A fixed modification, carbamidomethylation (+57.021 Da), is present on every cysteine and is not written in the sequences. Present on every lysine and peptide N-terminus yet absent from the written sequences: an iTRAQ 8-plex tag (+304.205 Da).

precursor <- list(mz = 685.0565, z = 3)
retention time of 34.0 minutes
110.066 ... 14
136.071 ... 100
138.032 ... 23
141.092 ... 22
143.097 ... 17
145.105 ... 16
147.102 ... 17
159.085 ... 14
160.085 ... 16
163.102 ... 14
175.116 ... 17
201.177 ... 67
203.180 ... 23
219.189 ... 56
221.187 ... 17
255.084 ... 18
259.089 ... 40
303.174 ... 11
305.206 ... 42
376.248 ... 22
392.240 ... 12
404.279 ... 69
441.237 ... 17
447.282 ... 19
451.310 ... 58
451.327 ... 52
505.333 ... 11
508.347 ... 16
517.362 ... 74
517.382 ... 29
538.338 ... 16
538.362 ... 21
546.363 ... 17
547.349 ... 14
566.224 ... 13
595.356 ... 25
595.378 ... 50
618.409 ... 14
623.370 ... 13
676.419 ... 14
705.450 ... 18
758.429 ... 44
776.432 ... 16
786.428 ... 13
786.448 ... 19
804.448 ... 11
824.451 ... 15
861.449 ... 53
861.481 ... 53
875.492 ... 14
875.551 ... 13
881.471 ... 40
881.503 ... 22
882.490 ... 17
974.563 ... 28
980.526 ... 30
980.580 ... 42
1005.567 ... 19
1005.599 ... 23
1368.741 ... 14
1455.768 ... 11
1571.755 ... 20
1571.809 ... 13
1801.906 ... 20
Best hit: SIISWNYVYDGK
Confidence: high
Modified residues: only the fixed ones
Formula: C82[13C]14H145N21[15N]2O26
Calculated monoisotopic mass: 2052.1142 Da
Error: +16.3 ppm
Share of listed intensity explained: 10%
Backbone bonds with an ion: 9 of 11
Assigned peaks:
mz,ion
451.310,y1
508.347,y2
623.370,y3
786.428,y4
392.240,b1
505.333,b2
618.409,b3
705.450,b4
1005.567,b6

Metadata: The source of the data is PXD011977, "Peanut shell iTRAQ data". Sample species: Arachis hypogaea. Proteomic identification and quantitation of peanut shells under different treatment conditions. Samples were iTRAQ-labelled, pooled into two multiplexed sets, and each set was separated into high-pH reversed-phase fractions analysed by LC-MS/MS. Conditions of this sample: run type: fraction series; material: shell; extract: high-pH reversed-phase peptide fraction; itraq channels: mixed treatment conditions. Protease used: trypsin. The spectra were recorded on TripleTOF 5600.